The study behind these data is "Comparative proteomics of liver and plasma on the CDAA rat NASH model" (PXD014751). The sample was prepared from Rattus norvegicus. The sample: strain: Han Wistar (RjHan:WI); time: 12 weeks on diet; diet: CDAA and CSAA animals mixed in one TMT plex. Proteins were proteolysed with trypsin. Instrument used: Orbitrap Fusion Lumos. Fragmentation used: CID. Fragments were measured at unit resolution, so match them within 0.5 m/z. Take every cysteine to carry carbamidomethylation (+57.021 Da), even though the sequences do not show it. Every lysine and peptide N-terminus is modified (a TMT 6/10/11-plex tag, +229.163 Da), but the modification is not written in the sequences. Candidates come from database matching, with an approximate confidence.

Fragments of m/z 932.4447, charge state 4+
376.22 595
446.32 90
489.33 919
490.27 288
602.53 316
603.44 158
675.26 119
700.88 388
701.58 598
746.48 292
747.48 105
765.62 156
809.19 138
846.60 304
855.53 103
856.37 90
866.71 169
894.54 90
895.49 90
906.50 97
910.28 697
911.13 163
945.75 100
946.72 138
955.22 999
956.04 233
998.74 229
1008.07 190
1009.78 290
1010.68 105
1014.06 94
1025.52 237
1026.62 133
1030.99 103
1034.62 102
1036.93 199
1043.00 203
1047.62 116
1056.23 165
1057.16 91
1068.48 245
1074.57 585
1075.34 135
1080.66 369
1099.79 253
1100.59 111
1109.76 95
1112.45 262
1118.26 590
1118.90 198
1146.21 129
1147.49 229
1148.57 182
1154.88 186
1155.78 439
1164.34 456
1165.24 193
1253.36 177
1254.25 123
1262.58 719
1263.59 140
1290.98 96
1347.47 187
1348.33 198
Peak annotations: 376.22 y1; 489.33 y2; 602.53 y3; 746.48 y5; 1034.62 y7; 700.88 y11++; 765.62 y12++; 910.28 y15++; 1009.78 y17++; 1109.76 y19++; 446.32 b2; 1147.49 b8; 955.22 b15++; 998.74 b16++; 1056.23 b17++; 1164.34 b19++; 1290.98 b22++ or y22++; 490.27 y2 isotope; 603.44 y3 isotope; 747.48 y5 isotope; 1148.57 b8 isotope
Top candidate: ESPCTQSQDSCSLQASDSEPVGLCQGSLIK
ID confidence: 99%
Mods: only the fixed ones
Chemical formula: C146[13C]8H254N40[15N]2O58S3
Calculated monoisotopic mass: 3725.7588 Da
Precursor error: -2.5 ppm
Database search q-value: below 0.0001
Protein: Fetuin-B (Fetub, Q9QX79)
Precursor neutral mass: 3725.750 Da
Order taken from the database: E1-S2, P3-Q8, D9-C11, S12-L13, Q14-A15, P20-L23, C24-Q25, G26-S27